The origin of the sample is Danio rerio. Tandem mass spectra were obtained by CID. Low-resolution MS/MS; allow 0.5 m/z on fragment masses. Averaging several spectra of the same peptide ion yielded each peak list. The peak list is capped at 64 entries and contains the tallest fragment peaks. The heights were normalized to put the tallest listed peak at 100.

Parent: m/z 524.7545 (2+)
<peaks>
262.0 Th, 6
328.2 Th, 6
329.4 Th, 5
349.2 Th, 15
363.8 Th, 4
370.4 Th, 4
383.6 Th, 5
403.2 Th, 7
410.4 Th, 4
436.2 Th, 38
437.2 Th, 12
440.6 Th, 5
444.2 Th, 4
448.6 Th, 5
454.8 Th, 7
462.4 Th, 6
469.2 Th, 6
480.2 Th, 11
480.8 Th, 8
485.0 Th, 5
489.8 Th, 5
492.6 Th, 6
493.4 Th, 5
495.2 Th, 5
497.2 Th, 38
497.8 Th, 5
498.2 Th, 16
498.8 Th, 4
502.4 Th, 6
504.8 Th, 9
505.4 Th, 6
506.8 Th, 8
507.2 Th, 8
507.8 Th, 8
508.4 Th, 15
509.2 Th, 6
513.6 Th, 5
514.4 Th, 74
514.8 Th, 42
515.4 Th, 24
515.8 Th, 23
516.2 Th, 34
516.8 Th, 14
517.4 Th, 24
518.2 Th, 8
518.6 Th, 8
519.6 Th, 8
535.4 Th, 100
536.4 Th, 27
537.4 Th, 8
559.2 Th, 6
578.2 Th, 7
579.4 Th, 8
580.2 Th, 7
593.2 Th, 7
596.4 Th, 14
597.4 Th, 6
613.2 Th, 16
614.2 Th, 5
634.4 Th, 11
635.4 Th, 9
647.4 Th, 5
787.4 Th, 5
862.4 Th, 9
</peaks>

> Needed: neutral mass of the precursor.
1047.494 Da = 2 × (m/z − 1.00728).

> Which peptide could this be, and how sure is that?
GENNVVSSSR - 99%

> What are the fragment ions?
y3 = 349.2 | y4 = 436.2 | y4 13C = 437.2 | b5-NH3 = 497.2 | b5 = 514.4 | p-H2O²⁺ = 516.2 | y5 = 535.4 | y5 13C = 536.4 | b6-NH3 = 596.4 | b6-NH3 13C = 597.4 | b6 = 613.2 | b6 13C = 614.2 | y6 = 634.4 | b8 = 787.4 | y8 = 862.4

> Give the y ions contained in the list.
y3, y4, y5, y6 and y8.

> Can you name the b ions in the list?
b5, b6 and b8.